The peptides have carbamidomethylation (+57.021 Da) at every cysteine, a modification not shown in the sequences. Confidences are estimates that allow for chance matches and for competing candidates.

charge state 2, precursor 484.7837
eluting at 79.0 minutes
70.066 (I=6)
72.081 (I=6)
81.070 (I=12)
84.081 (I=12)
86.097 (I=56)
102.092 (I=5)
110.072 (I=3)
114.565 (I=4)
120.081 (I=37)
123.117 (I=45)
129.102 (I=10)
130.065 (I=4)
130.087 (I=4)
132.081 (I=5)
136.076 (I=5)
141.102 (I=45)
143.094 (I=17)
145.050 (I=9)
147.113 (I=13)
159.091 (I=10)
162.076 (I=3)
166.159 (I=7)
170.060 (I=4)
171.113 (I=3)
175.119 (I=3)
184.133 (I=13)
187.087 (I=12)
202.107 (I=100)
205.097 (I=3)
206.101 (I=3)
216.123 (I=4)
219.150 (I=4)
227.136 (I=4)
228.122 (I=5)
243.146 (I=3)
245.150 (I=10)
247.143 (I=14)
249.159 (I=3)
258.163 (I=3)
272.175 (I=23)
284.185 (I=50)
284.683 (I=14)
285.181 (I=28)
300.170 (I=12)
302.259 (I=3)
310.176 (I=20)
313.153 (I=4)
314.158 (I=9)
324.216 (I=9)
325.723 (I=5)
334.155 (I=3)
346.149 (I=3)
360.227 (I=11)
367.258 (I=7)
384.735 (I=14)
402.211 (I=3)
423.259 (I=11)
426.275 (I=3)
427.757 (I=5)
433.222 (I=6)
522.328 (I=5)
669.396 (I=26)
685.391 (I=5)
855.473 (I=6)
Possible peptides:
#1 LWFVLYK | 0.99
PTMs: none; Molecular formula: C52H73N9O9; Monoisotopic mass: 967.5531 Da; Precursor mass error: -0.3 ppm; Explained intensity: 35%; Backbone bonds with an ion: 6 of 6; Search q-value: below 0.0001; From protein: Large ribosomal subunit protein uL29m (Esi_0227_0053, D7FS51); Location: 126-132; Taxon: Ectocarpus siliculosus; Precursor neutral mass: 967.553 Da; Order taken from the database: none
Annotated peaks: 72.08 is V immonium, 84.08 is K-NH3 immonium, 86.10 is L/I immonium, 120.08 is F immonium, 129.10 is y1-H2O, 130.09 is y1-NH3, 136.08 is Y immonium, 147.11 is y1, 159.09 is W immonium, 272.18 is a2, 300.17 is b2, 310.18 is y2, 360.23 is int. FVL, 423.26 is y3, 433.22 is int. WFV, 522.33 is y4, 669.40 is y5, 855.47 is y6

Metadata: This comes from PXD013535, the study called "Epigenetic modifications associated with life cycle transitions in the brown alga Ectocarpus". Sample origin: Ectocarpus siliculosus. Conditions of this sample: strain: Ec32; material: histones from isolated nuclei; extract: acid-extracted histones, SDS-PAGE gel band, protease digest. Protease for the digest: trypsin. Acquisition: HCD on Q Exactive HF-X.